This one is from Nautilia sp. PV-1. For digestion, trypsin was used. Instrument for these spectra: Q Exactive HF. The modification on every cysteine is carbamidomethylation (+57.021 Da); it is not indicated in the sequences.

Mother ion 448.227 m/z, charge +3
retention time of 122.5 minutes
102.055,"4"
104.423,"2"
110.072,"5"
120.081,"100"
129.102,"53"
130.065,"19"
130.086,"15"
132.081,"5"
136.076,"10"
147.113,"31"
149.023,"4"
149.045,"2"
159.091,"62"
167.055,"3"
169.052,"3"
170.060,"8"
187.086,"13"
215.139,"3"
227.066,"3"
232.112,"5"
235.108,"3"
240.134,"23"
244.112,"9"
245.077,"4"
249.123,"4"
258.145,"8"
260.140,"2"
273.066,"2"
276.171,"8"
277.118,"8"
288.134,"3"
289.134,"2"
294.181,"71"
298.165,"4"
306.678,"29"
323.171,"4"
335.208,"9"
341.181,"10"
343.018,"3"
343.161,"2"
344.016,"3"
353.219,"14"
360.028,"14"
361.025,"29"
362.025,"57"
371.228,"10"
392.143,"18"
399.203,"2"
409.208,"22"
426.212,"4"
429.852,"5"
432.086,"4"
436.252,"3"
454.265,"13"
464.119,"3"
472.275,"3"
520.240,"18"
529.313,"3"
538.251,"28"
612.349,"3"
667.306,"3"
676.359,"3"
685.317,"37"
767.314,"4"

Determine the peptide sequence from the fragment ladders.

Given a precursor m/z of 448.227 and a charge of 3+, the neutral mass equals 1341.659 Da.

y ladder, read from the C-terminal end, beginning with water plus a proton (19.018):
y1 147.113: +128.095 = K
y2 294.181: +147.068 = F
y3 409.208: +115.027 = D
y4 538.251: +129.043 = E
y5 685.317: +147.066 = F
Whole peptide (MH+) minus the last y ion: 657.35 = a gap that this step does not resolve

b series | from N-terminus | start H+ (1.007):
b2 258.145: +257.138 = a gap consistent with E + K, or R + T
b3 371.228: +113.083 = L/I
b4 472.275: +101.047 = T

Joining the ladders at b 472.275 and y 685.317: 186.08 = W

These steps get as far as <257.138>LTWFEDFK, leaving the gaps open. L is written for L/I.

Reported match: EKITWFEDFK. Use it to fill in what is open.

- EK: calculated 257.138, observed 257.138
Peptide mass: 1341.661 Da (calculated).

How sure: almost certain
Annotation:
a1	102.06
imm(F)	120.08
y1-H2O	129.10
y1-NH3	130.09
y1	147.11
imm(W)	159.09
int(IT)	215.14
int(ED-H2O)	227.07
b2-H2O	240.13
int(ED)	245.08
int(FE-CO)	249.12
b2	258.15
int(TW-CO)	260.14
y2-H2O	276.17
int(FE)	277.12
int(TW)	288.13
y2	294.18
y5 2+	343.16
b3-H2O	353.22
b3	371.23
int(FED)	392.14
y3	409.21
b4-H2O	454.27
b4	472.28
y4-H2O	520.24
int(KITW)	529.31
y4	538.25
y5-H2O	667.31
y5	685.32